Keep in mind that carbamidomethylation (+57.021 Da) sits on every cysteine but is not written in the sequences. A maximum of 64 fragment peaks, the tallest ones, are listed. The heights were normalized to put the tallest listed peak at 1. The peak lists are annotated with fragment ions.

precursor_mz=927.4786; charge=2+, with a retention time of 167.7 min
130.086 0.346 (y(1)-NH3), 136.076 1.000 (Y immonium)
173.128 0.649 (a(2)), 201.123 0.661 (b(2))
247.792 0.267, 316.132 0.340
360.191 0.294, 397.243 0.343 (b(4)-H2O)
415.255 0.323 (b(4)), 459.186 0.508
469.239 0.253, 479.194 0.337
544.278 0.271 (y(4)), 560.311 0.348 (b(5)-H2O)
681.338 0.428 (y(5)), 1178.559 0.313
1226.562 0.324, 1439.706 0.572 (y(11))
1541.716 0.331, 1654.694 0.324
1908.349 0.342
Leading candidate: SIITYVVSFYHYFSK, 0.90
Calculated mass: 1852.9400 Da
Precursor mass error: +1.4 ppm
Matched intensity: 58%
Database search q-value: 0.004
From protein: Spectrin beta chain (Sptbn4, Q8VIE5)
Location: 273-287
Neutral mass: 1852.943 Da

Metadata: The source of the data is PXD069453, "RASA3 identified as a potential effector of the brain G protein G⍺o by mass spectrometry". Sample from Mus musculus. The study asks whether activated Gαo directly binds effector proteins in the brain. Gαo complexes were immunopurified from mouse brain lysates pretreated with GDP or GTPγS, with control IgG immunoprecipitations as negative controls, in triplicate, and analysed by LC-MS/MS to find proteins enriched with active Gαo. Experimental condition: material: whole brain lysate immunoprecipitate; treatment: control IgG IP; extract: gel plug in-gel tryptic digest. Proteolysis was carried out with trypsin. How were the spectra acquired? On Q Exactive Plus, using HCD.